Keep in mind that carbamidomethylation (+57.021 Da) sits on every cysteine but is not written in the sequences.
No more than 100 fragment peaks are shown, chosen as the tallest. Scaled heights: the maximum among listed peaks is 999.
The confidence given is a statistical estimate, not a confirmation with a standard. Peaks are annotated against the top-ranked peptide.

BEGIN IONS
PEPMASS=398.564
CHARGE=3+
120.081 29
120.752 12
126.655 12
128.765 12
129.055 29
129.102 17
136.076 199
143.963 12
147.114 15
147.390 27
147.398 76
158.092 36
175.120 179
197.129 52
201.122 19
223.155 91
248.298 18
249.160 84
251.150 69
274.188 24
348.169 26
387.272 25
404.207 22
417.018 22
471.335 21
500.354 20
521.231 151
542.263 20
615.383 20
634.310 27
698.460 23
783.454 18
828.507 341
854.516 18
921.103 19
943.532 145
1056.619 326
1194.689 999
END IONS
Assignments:
y1	175.12
y2	274.19
y3	387.27
y4	500.35
y5	615.38
y7	828.51
y8	943.53
y9	1056.62
b2	251.15
b7 2+	404.21
y1-NH3	158.09
b3-H2O	348.17
a2	223.16
Candidates, best first:
* HLDGRDLLVR (0.99)
Modified residues: none; Formula: C51H88N18O15; Intensity explained: 41%; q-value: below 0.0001; Measured neutral mass: 1192.670 Da; Stretches of unproven order: G4-R5

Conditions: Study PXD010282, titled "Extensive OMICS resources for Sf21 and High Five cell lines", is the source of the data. The study's record names Spodoptera frugiperda and Trichoplusia ni. Recorded for this sample: strain: High Five; material: cells; extract: tryptic peptides, high pH reversed-phase prefractionated; method: MaxQuant Andromeda peak list, HCD FTMS. Enzyme used for proteolysis: trypsin. Charge deconvolution was applied to those fragments whose charge was readable.